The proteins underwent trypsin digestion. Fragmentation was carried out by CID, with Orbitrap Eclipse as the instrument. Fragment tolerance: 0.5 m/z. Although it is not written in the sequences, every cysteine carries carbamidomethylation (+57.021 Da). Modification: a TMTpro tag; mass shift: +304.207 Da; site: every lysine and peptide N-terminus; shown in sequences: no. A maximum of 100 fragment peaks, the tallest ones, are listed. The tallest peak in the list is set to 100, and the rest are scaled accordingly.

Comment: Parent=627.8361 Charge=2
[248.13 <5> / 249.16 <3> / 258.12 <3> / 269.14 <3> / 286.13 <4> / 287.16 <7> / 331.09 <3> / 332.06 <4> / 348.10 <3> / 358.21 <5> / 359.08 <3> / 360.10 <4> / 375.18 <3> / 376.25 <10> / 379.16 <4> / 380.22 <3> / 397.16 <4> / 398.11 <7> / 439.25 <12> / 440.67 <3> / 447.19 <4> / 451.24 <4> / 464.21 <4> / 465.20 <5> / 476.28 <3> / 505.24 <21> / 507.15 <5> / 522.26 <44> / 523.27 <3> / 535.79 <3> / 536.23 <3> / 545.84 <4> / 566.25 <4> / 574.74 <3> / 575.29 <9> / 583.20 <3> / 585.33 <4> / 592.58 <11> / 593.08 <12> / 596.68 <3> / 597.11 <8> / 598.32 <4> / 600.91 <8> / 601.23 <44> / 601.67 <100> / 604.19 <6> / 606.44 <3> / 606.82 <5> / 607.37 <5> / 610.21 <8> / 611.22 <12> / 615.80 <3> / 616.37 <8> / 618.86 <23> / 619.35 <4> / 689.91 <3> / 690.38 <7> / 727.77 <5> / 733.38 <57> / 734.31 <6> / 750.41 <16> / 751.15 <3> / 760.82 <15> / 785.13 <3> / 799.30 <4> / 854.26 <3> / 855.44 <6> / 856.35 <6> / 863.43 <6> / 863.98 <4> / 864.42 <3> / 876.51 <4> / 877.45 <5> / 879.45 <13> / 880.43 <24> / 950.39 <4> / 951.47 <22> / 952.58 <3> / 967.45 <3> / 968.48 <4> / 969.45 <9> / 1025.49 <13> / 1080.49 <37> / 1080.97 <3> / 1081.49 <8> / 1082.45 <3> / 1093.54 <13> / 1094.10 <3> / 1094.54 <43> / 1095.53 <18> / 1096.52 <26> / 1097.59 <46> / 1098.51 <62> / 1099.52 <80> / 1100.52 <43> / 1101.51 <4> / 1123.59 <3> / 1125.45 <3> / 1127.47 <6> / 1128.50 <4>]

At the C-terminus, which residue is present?
R (arginine).

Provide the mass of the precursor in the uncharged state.
Result 1253.658 Da; calc: (m/z − 1.00728) × 2.

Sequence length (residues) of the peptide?
It contains 8 residues.

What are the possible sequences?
{"AEVEFAER": "near certain"}

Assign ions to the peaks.
286.13,y(2)-H2O
375.18,y(3)
376.25,b(1)
505.24,b(2)
522.26,y(4)
523.27,y(4) isotope
618.86,precursor-H2O++
733.38,b(4)
734.31,b(4) isotope
750.41,y(6)
879.45,y(7)
880.43,b(5)
951.47,b(6)
952.58,b(6) isotope
1080.49,b(7)

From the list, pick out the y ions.
y3, y4, y6 and y7.

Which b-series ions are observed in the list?
b1, b2, b4, b5, b6 and b7.